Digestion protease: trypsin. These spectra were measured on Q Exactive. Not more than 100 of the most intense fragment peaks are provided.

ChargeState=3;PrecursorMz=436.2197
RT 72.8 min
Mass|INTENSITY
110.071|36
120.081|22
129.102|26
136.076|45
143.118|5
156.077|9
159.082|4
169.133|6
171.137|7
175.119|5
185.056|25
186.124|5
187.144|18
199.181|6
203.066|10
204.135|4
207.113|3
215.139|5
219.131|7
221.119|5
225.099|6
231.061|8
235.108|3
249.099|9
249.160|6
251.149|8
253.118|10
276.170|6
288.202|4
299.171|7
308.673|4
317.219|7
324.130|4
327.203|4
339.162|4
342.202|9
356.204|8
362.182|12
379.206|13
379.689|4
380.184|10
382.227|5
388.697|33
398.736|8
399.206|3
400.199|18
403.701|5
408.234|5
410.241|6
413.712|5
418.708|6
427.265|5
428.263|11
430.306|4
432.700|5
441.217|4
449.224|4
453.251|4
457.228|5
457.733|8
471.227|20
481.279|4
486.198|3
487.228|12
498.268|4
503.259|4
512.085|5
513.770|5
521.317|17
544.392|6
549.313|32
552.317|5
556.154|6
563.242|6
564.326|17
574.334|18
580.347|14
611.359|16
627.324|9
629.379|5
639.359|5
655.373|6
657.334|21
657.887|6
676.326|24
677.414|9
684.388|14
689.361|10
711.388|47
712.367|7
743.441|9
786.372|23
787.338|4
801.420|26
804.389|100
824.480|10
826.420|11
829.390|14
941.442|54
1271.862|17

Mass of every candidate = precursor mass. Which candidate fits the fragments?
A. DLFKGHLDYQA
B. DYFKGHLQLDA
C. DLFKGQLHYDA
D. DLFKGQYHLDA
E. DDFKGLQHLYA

Pick E, DDFKGLQHLYA. The matched b and y ions number 0 for A, 0 for B, 1 for C, 1 for D and 9 for E.

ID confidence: 0.99
Matched peaks: 110.07 -> imm H, 120.08 -> imm F, 136.08 -> imm Y, 203.07 -> a2, 231.06 -> b2, 235.11 -> y2-H2O, 253.12 -> y2, 299.17 -> GLQ internal, 379.21 -> LQH internal, 427.27 -> KGLQ internal, 471.23 -> b8^2, 503.26 -> y4, 563.24 -> b5, 676.33 -> b6, 786.37 -> b7-H2O, 801.42 -> y7, 804.39 -> b7, 941.44 -> b8